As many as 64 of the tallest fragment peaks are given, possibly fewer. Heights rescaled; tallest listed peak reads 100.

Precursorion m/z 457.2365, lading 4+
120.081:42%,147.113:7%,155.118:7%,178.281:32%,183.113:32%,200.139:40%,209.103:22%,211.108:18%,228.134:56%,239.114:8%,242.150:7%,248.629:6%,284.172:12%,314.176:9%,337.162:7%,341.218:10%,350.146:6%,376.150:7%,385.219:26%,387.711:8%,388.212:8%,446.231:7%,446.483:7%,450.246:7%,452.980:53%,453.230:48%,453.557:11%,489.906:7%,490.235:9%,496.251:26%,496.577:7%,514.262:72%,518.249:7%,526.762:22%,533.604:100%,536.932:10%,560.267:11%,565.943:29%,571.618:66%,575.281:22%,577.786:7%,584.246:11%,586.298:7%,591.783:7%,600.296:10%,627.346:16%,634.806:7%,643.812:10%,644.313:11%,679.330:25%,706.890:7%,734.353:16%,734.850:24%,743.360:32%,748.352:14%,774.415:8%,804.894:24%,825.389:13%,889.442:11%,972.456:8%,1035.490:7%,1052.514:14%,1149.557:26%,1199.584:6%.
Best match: LNLQAHPYDFIETHK
Match confidence: confident, 99%
Alternatives: nothing close
Formula: C84H124N22O24
Monoisotopic mass: 1824.9159 Da
Mass error: +0.6 ppm
Intensity explained: 76%
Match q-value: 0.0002
Protein: Protein IolH (iolH, P42418)
Position in protein: 142-156
Order not fixed by the main ion series: P7-Y8
Annotated peaks:
120.081:42% [imm. F],147.113:7% [y(1)],155.118:7% [n/a],178.281:32% [n/a],183.113:32% [n/a],200.139:40% [a(2)],209.103:22% [internal-AH],211.108:18% [b(2)-NH3],228.134:56% [b(2)],239.114:8% [internal-TH],242.150:7% [internal-LQ],248.629:6% [y(4)-H2O²⁺],284.172:12% [y(2)],314.176:9% [y(5)²⁺],337.162:7% [internal-QAH],341.218:10% [b(3)],350.146:6% [n/a],376.150:7% [internal-PYD],385.219:26% [y(3)],387.711:8% [n/a],388.212:8% [n/a],446.231:7% [n/a],446.483:7% [n/a],450.246:7% [internal-LQAH],452.980:53% [parent-NH3⁴⁺],453.230:48% [parent-NH3⁴⁺ M+1],453.557:11% [n/a],489.906:7% [n/a],490.235:9% [n/a],496.251:26% [y(4)-H2O],496.577:7% [n/a],514.262:72% [y(4)],518.249:7% [b(9)-NH3²⁺],526.762:22% [b(9)²⁺],533.604:100% [y(13)³⁺],536.932:10% [n/a],560.267:11% [n/a],565.943:29% [n/a],571.618:66% [y(14)³⁺],575.281:22% [y(9)²⁺],577.786:7% [n/a],584.246:11% [n/a],586.298:7% [n/a],591.783:7% [b(10)-NH3²⁺],600.296:10% [b(10)²⁺],627.346:16% [y(5)],634.806:7% [y(10)-H2O²⁺],643.812:10% [y(10)²⁺],644.313:11% [y(10)²⁺ M+1],679.330:25% [y(11)²⁺],706.890:7% [n/a],734.353:16% [y(12)-H2O²⁺],734.850:24% [y(12)-NH3²⁺],743.360:32% [y(12)²⁺],748.352:14% [n/a],774.415:8% [n/a],804.894:24% [n/a],825.389:13% [n/a],889.442:11% [y(7)],972.456:8% [n/a],1035.490:7% [b(9)-NH3],1052.514:14% [b(9)],1149.557:26% [y(9)],1199.584:6% [b(10)].

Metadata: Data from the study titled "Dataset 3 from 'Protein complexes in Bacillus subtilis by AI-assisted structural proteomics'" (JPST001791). The sample analysed here came from Bacillus subtilis subsp. subtilis str. 168. Cells crosslinked in suspension with DSSO, lysed; soluble proteome fractionated by protein SEC into pools; tryptic digestion; crosslinked peptides enriched by SCX and separated by peptide SEC; Orbitrap Fusion Lumos or Q Exactive HF LC-MS/MS. Experimental condition: strain: 168; material: cells, soluble proteome; treatment: in-cell crosslinking with DSSO; extract: crosslinked peptides enriched by cation exchange and size exclusion chromatography. Cleaved with trypsin. MS used: Orbitrap Fusion Lumos.